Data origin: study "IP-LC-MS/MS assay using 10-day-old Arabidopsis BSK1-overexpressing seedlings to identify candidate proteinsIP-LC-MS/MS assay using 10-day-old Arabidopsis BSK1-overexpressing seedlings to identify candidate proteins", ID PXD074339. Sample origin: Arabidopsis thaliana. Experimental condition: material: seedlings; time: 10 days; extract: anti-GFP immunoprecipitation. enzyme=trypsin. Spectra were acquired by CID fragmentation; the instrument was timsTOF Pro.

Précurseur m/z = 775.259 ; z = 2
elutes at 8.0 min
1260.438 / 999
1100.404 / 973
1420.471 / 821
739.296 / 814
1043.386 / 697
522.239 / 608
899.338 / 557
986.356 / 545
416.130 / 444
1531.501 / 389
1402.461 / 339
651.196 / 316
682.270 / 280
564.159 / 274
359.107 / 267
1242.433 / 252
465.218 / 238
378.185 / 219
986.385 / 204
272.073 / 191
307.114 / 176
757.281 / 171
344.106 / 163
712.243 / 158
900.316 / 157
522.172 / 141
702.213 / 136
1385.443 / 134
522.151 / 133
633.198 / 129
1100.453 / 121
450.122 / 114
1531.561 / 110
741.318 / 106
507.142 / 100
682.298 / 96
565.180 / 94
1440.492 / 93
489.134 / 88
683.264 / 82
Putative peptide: [Acetyl]-SC[Carbamidomethyl]C[Carbamidomethyl]GGSC[Carbamidomethyl]GC[Carbamidomethyl]GSAC[Carbamidomethyl]K - fairly confident
Modified residues: acetylation on the N-terminus, carbamidomethylation on C2, carbamidomethylation on C3, carbamidomethylation on C7, carbamidomethylation on C9 and carbamidomethylation on C13 | Elemental formula: C53H88N20O24S5 | Backbone bonds with an ion: 11 of 13 | Observed mass: 1548.503 Da | Order not fixed by the main ion series: A12-K14
Assigned peaks:
y3	378.185
y4	465.218
y5	522.239
y6	682.270
y7	739.296
y8	899.338
y9	986.356
y10	1043.386
y11	1100.404
y12	1260.438
y13	1420.471
b3	450.122
b4	507.142
b5	564.159
b6	651.196
y12-H2O	1242.433
y13-H2O	1402.461
y13-NH3^2	702.213
b2-H2O	272.073
b4-H2O	489.134